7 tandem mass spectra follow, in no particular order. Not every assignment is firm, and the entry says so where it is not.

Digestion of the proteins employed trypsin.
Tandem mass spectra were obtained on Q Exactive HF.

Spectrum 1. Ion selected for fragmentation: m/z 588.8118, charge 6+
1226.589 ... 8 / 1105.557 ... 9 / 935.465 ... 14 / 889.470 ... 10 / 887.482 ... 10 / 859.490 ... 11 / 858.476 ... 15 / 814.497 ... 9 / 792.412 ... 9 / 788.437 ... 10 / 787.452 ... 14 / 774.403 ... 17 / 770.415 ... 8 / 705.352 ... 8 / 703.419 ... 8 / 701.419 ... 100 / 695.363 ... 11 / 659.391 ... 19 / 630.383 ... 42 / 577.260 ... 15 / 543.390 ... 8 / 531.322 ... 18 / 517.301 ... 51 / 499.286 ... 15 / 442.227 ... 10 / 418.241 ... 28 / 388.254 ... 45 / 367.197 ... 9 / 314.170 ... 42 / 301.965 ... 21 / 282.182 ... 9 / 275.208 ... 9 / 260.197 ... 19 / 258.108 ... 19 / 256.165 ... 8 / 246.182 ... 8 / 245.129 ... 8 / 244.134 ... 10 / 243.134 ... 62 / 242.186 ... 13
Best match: IEALAEDFSDKHHALFLGRGDQYPIALEGALK at M+3
Chance of being right: 85%
Alternative assignments: something unlisted, probability 15%
Matched intensity: 57%
Order not fixed by the main ion series: I1-E2, L4-P24, G29-A30, L31-K32
Fragment ions:
1226.589 ... 8 [n/a] / 1105.557 ... 9 [n/a] / 935.465 ... 14 [n/a] / 889.470 ... 10 [n/a] / 887.482 ... 10 [n/a] / 859.490 ... 11 [n/a] / 858.476 ... 15 [n/a] / 814.497 ... 9 [y8] / 792.412 ... 9 [n/a] / 788.437 ... 10 [n/a] / 787.452 ... 14 [n/a] / 774.403 ... 17 [n/a] / 770.415 ... 8 [n/a] / 705.352 ... 8 [n/a] / 703.419 ... 8 [n/a] / 701.419 ... 100 [y7] / 695.363 ... 11 [n/a] / 659.391 ... 19 [n/a] / 630.383 ... 42 [y6] / 577.260 ... 15 [n/a] / 543.390 ... 8 [n/a] / 531.322 ... 18 [n/a] / 517.301 ... 51 [y5] / 499.286 ... 15 [y5-H2O] / 442.227 ... 10 [n/a] / 418.241 ... 28 [n/a] / 388.254 ... 45 [y4] / 367.197 ... 9 [n/a] / 314.170 ... 42 [b3] / 301.965 ... 21 [n/a] / 282.182 ... 9 [int(PIA)] / 275.208 ... 9 [n/a] / 260.197 ... 19 [y2] / 258.108 ... 19 [int(EGA)] / 256.165 ... 8 [int(ALA)] / 246.182 ... 8 [n/a] / 245.129 ... 8 [n/a] / 244.134 ... 10 [n/a] / 243.134 ... 62 [b2] / 242.186 ... 13 [y2-H2O]

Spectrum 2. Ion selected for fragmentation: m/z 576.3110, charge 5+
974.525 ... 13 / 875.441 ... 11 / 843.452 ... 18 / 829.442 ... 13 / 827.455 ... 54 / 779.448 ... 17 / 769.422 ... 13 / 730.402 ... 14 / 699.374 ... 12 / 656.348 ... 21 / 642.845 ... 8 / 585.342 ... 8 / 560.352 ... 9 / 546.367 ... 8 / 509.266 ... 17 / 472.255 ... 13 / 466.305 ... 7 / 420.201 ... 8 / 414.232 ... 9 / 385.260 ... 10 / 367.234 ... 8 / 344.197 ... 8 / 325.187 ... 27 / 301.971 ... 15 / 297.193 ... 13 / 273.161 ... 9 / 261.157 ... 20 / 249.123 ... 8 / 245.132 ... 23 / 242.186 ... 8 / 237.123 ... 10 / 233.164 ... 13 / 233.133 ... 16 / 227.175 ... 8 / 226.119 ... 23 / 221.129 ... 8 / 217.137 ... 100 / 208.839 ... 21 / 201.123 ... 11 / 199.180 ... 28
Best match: MIM[Oxidation]LFTNSHTIRDVILFPAMRPQK at M+2
Chance of being right: 55%
Alternative assignments: something unlisted, probability 45%
Fragment ions:
974.525 ... 13 [y8] / 875.441 ... 11 [n/a] / 843.452 ... 18 [n/a] / 829.442 ... 13 [n/a] / 827.455 ... 54 [y7] / 779.448 ... 17 [n/a] / 769.422 ... 13 [n/a] / 730.402 ... 14 [y6] / 699.374 ... 12 [n/a] / 656.348 ... 21 [n/a] / 642.845 ... 8 [n/a] / 585.342 ... 8 [n/a] / 560.352 ... 9 [n/a] / 546.367 ... 8 [n/a] / 509.266 ... 17 [n/a] / 472.255 ... 13 [n/a] / 466.305 ... 7 [n/a] / 420.201 ... 8 [n/a] / 414.232 ... 9 [y7²⁺] / 385.260 ... 10 [n/a] / 367.234 ... 8 [n/a] / 344.197 ... 8 [n/a] / 325.187 ... 27 [n/a] / 301.971 ... 15 [n/a] / 297.193 ... 13 [n/a] / 273.161 ... 9 [n/a] / 261.157 ... 20 [n/a] / 249.123 ... 8 [n/a] / 245.132 ... 23 [b2] / 242.186 ... 8 [n/a] / 237.123 ... 10 [n/a] / 233.164 ... 13 [n/a] / 233.133 ... 16 [n/a] / 227.175 ... 8 [n/a] / 226.119 ... 23 [n/a] / 221.129 ... 8 [n/a] / 217.137 ... 100 [a2] / 208.839 ... 21 [n/a] / 201.123 ... 11 [n/a] / 199.180 ... 28 [n/a]

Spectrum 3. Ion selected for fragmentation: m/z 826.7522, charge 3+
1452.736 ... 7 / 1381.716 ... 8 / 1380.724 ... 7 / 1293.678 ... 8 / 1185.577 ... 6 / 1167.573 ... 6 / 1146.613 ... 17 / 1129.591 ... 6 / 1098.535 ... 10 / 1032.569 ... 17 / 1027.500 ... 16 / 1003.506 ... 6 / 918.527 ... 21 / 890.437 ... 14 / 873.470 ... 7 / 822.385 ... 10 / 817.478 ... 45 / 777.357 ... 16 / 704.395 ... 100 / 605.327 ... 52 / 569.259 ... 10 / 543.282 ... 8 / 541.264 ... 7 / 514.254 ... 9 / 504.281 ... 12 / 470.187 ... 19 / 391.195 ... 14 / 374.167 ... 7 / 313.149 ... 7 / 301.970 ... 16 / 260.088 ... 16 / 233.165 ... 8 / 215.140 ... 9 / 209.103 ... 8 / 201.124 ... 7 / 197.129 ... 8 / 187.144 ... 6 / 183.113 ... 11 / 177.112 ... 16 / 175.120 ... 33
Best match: Q[Ammonia-loss]VSDGVAHIHASFNNTIVTITDR
Chance of being right: 60%
Alternative assignments: something unlisted, probability 40%
Fragment ions:
1452.736 ... 7 [n/a] / 1381.716 ... 8 [y12+i] / 1380.724 ... 7 [y12] / 1293.678 ... 8 [y11] / 1185.577 ... 6 [b12] / 1167.573 ... 6 [b12-H2O] / 1146.613 ... 17 [y10] / 1129.591 ... 6 [y10-NH3] / 1098.535 ... 10 [b11] / 1032.569 ... 17 [y9] / 1027.500 ... 16 [b10] / 1003.506 ... 6 [n/a] / 918.527 ... 21 [y8] / 890.437 ... 14 [b9] / 873.470 ... 7 [n/a] / 822.385 ... 10 [b16-H2O²⁺] / 817.478 ... 45 [y7] / 777.357 ... 16 [b8] / 704.395 ... 100 [y6] / 605.327 ... 52 [y5] / 569.259 ... 10 [b6] / 543.282 ... 8 [n/a] / 541.264 ... 7 [b11-NH3²⁺] / 514.254 ... 9 [b10²⁺] / 504.281 ... 12 [y4] / 470.187 ... 19 [b5] / 391.195 ... 14 [y3] / 374.167 ... 7 [y3-NH3] / 313.149 ... 7 [n/a] / 301.970 ... 16 [n/a] / 260.088 ... 16 [int(SDG)] / 233.165 ... 8 [n/a] / 215.140 ... 9 [int(TI)] / 209.103 ... 8 [int(AH)] / 201.124 ... 7 [int(VT)] / 197.129 ... 8 [int(TI-H2O)] / 187.144 ... 6 [int(TI-CO)] / 183.113 ... 11 [a2] / 177.112 ... 16 [n/a] / 175.120 ... 33 [y1]

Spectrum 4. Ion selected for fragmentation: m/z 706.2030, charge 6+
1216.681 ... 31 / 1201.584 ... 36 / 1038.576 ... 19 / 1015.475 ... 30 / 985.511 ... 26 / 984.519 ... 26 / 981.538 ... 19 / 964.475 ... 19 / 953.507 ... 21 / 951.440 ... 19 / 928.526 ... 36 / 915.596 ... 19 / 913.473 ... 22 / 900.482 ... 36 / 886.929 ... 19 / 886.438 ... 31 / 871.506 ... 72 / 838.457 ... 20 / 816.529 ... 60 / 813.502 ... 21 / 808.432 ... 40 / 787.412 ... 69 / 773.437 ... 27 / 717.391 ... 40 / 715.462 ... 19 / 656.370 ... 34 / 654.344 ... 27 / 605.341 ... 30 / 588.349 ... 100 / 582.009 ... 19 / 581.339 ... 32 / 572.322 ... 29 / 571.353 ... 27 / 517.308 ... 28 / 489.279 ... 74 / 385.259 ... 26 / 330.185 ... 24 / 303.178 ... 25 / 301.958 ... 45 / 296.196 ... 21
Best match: VMVTSHLGRPTEGEYNEEFSLLPVVNYLKDKLSNPVR at M+1
Chance of being right: 50%
Alternative assignments: VMVTSHLGRPTEGEYN[Deamidated]EEFSLLPVVNYLKDKLSNPVR, probability 30%; something unlisted, probability 20%
Deamidation and a 13C precursor both add about 1 Da.
Fragment ions (best match):
1216.681 ... 31 [n/a] / 1201.584 ... 36 [n/a] / 1038.576 ... 19 [n/a] / 1015.475 ... 30 [b18²⁺] / 985.511 ... 26 [n/a] / 984.519 ... 26 [n/a] / 981.538 ... 19 [b9] / 964.475 ... 19 [n/a] / 953.507 ... 21 [n/a] / 951.440 ... 19 [n/a] / 928.526 ... 36 [y8] / 915.596 ... 19 [n/a] / 913.473 ... 22 [n/a] / 900.482 ... 36 [n/a] / 886.929 ... 19 [n/a] / 886.438 ... 31 [b16²⁺] / 871.506 ... 72 [y15²⁺] / 838.457 ... 20 [n/a] / 816.529 ... 60 [n/a] / 813.502 ... 21 [y7] / 808.432 ... 40 [n/a] / 787.412 ... 69 [n/a] / 773.437 ... 27 [y13²⁺] / 717.391 ... 40 [n/a] / 715.462 ... 19 [n/a] / 656.370 ... 34 [n/a] / 654.344 ... 27 [n/a] / 605.341 ... 30 [n/a] / 588.349 ... 100 [n/a] / 582.009 ... 19 [n/a] / 581.339 ... 32 [y15³⁺] / 572.322 ... 29 [y5] / 571.353 ... 27 [n/a] / 517.308 ... 28 [n/a] / 489.279 ... 74 [n/a] / 385.259 ... 26 [n/a] / 330.185 ... 24 [b3] / 303.178 ... 25 [n/a] / 301.958 ... 45 [n/a] / 296.196 ... 21 [n/a]

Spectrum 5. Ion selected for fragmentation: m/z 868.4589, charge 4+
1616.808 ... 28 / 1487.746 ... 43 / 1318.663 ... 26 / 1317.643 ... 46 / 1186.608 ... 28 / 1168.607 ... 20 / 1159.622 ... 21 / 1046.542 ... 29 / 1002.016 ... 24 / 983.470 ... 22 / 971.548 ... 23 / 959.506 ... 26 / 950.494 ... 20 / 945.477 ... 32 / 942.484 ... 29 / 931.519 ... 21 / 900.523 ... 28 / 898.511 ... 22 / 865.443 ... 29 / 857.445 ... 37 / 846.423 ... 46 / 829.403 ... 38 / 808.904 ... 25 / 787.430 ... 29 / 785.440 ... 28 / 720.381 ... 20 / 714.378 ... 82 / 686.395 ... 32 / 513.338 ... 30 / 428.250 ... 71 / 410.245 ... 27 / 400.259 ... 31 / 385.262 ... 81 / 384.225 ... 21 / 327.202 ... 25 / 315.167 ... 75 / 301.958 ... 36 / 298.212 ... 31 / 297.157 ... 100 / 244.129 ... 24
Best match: none found

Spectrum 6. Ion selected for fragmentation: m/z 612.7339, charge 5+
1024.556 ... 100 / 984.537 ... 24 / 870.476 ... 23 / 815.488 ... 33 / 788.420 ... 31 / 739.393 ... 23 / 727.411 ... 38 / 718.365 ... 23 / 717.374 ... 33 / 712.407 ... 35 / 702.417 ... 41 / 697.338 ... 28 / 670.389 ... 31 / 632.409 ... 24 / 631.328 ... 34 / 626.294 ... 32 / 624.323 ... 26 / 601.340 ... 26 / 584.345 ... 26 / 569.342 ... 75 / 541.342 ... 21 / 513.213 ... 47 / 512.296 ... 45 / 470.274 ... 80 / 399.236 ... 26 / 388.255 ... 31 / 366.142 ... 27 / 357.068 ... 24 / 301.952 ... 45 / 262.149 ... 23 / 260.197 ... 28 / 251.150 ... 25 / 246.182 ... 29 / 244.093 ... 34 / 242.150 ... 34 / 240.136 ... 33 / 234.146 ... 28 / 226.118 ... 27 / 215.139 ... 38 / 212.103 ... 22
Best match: KLQQYREM[Oxidation]LIADGIDPNELLNSLAAVK at M+1
Chance of being right: 50%
Alternative assignments: something unlisted, probability 50%
Fragment ions:
1024.556 ... 100 [n/a] / 984.537 ... 24 [n/a] / 870.476 ... 23 [y17²⁺] / 815.488 ... 33 [y8] / 788.420 ... 31 [n/a] / 739.393 ... 23 [n/a] / 727.411 ... 38 [n/a] / 718.365 ... 23 [n/a] / 717.374 ... 33 [n/a] / 712.407 ... 35 [n/a] / 702.417 ... 41 [y7] / 697.338 ... 28 [n/a] / 670.389 ... 31 [n/a] / 632.409 ... 24 [n/a] / 631.328 ... 34 [n/a] / 626.294 ... 32 [n/a] / 624.323 ... 26 [n/a] / 601.340 ... 26 [n/a] / 584.345 ... 26 [n/a] / 569.342 ... 75 [n/a] / 541.342 ... 21 [n/a] / 513.213 ... 47 [n/a] / 512.296 ... 45 [n/a] / 470.274 ... 80 [n/a] / 399.236 ... 26 [n/a] / 388.255 ... 31 [y4] / 366.142 ... 27 [n/a] / 357.068 ... 24 [n/a] / 301.952 ... 45 [n/a] / 262.149 ... 23 [n/a] / 260.197 ... 28 [n/a] / 251.150 ... 25 [n/a] / 246.182 ... 29 [y2] / 244.093 ... 34 [n/a] / 242.150 ... 34 [n/a] / 240.136 ... 33 [n/a] / 234.146 ... 28 [n/a] / 226.118 ... 27 [n/a] / 215.139 ... 38 [n/a] / 212.103 ... 22 [n/a]

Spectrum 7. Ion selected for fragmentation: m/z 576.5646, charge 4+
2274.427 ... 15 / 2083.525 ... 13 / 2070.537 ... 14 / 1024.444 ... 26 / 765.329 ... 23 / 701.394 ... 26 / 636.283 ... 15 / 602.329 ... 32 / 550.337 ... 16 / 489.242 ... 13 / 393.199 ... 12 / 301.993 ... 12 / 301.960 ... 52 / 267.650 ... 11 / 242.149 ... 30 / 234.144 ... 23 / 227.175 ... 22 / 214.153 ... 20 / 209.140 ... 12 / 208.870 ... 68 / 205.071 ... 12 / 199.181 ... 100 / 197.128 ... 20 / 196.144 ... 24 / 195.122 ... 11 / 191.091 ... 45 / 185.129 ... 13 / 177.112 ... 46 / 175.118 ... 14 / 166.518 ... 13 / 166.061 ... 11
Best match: IIQLKLEQQALMKESDEASK at M+1
Chance of being right: 90%
Matched intensity: 27%
Order not fixed by the main ion series: Q3-L11, M12-K13, S15-A18, S19-K20
Fragment ions:
2274.427 ... 15 [n/a] / 2083.525 ... 13 [n/a] / 2070.537 ... 14 [n/a] / 1024.444 ... 26 [y9] / 765.329 ... 23 [y7] / 701.394 ... 26 [n/a] / 636.283 ... 15 [y6] / 602.329 ... 32 [n/a] / 550.337 ... 16 [n/a] / 489.242 ... 13 [n/a] / 393.199 ... 12 [n/a] / 301.993 ... 12 [n/a] / 301.960 ... 52 [n/a] / 267.650 ... 11 [n/a] / 242.149 ... 30 [n/a] / 234.144 ... 23 [y2] / 227.175 ... 22 [b2] / 214.153 ... 20 [n/a] / 209.140 ... 12 [n/a] / 208.870 ... 68 [n/a] / 205.071 ... 12 [n/a] / 199.181 ... 100 [a2] / 197.128 ... 20 [n/a] / 196.144 ... 24 [n/a] / 195.122 ... 11 [n/a] / 191.091 ... 45 [n/a] / 185.129 ... 13 [n/a] / 177.112 ... 46 [n/a] / 175.118 ... 14 [n/a] / 166.518 ... 13 [n/a] / 166.061 ... 11 [n/a]